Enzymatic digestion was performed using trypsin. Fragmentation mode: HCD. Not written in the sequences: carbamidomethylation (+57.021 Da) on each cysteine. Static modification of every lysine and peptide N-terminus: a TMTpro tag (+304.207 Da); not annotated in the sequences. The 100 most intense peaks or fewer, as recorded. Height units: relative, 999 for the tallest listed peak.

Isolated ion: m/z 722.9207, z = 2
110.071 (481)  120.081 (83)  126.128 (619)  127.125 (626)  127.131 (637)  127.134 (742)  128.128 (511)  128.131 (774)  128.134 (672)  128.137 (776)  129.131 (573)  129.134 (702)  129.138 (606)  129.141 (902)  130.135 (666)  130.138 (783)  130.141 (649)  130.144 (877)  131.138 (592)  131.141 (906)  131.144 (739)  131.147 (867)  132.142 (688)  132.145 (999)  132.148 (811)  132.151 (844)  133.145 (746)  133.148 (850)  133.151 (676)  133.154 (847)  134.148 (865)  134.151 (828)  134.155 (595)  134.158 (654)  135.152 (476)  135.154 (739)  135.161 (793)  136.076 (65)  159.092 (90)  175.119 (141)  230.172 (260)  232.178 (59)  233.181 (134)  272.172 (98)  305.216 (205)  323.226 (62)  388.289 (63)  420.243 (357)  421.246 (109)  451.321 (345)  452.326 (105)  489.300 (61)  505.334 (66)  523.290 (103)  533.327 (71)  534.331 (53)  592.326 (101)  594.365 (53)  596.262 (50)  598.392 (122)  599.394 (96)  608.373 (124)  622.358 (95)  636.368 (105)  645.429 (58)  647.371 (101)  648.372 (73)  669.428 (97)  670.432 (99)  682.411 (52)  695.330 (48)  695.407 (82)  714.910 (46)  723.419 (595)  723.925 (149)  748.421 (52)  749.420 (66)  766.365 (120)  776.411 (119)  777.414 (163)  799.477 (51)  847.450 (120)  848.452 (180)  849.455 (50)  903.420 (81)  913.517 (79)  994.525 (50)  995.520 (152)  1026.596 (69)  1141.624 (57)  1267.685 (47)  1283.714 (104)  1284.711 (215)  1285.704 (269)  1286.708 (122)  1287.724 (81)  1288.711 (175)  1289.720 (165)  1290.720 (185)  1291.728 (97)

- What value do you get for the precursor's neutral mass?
  A neutral mass of 1443.827 Da follows from (m/z − 1.00728) × 2.

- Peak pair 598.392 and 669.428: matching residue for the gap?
  Between the peaks lies a gap of 71.036, matching alanine (A), for which the residue mass is 71.037.

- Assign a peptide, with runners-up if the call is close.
  DINEAFK
Certainty: 99%

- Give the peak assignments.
  120.081 [immonium F], 126.128 [tag reporter], 127.125 [tag reporter], 127.131 [tag reporter], 127.134 [tag reporter], 128.128 [tag reporter], 128.131 [tag reporter], 128.134 [tag reporter], 128.137 [tag reporter], 129.131 [tag reporter], 129.134 [tag reporter], 129.138 [tag reporter], 129.141 [tag reporter], 130.135 [tag reporter], 130.138 [tag reporter], 130.141 [tag reporter], 130.144 [tag reporter], 131.138 [tag reporter], 131.141 [tag reporter], 131.144 [tag reporter], 131.147 [tag reporter], 132.142 [tag reporter], 132.145 [tag reporter], 132.148 [tag reporter], 132.151 [tag reporter], 133.145 [tag reporter], 133.148 [tag reporter], 133.151 [tag reporter], 133.154 [tag reporter], 134.148 [tag reporter], 134.151 [tag reporter], 134.155 [tag reporter], 134.158 [tag reporter], 135.152 [tag reporter], 135.154 [tag reporter], 135.161 [tag reporter], 305.216 [cleaved tag], 420.243 [b1], 421.246 [b1 M+1], 451.321 [y1], 452.326 [y1 M+1], 505.334 [a2], 533.327 [b2], 598.392 [y2], 599.394 [y2 M+1], 647.371 [b3], 648.372 [b3 M+1], 669.428 [y3], 748.421 [a4], 776.411 [b4], 847.450 [b5], 994.525 [b6]

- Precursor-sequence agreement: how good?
  The calculated m/z comes out at 722.9182, for an error of +3.4 ppm.

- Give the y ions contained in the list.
  y1, y2 and y3.